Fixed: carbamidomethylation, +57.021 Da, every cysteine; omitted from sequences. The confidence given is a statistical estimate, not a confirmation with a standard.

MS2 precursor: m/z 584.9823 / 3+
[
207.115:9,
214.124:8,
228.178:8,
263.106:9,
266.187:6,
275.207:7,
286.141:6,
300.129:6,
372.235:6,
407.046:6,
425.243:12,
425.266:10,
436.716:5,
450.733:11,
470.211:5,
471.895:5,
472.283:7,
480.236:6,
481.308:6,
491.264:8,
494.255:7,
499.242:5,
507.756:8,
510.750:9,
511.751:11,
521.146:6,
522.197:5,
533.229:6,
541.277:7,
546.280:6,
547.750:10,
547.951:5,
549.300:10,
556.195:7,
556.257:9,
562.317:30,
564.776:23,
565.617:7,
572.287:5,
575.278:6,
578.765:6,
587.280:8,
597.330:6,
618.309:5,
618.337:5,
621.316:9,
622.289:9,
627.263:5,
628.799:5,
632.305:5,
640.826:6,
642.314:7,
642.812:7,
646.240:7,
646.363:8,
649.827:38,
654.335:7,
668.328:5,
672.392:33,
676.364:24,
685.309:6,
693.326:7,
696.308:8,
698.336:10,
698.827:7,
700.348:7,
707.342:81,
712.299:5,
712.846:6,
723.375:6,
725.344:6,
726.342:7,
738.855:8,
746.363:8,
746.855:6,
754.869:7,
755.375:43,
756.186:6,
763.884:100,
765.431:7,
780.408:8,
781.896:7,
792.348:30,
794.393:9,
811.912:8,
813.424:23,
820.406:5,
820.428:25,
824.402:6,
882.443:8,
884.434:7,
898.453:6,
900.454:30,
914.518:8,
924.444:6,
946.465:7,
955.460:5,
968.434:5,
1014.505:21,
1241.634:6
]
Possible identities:
1. LLLDGLNNSHNHHLR: secure
Error: +4.1 ppm; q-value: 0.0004
Peak labels: y(13)^2 763.884 | y(12)^2 707.342 | y(13)-NH3^2 755.375 | y(11)^2 649.827 | y(4) 562.317 | y(7) 900.454 | y(14)^2 820.428 | y(5) 676.364 | y(9)^2 564.776 | y(6) 813.424 | y(8) 1014.505 | y(7)^2 450.733 | y(12)-H2O^2 698.336 | y(3) 425.266 | y(9)-NH3^2 556.257 | y(10)^2 621.316 | y(8)^2 507.756 | y(14)-NH3^2 811.912 | y(7)-H2O 882.443 | y(13)-H2O^2 754.869 | y(12)-NH3^2 698.827 | int(LDG) 286.141 | y(10) 1241.634 | y(11)-H2O^2 640.826 | y(12)^3 471.895 | y(8)-NH3^2 499.242

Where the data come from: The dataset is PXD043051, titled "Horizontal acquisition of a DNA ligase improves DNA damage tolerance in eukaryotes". The sample was obtained from Adineta vaga. Sample conditions: material: whole animal soluble protein extract. Digest: trypsin. Data acquired on timsTOF Pro.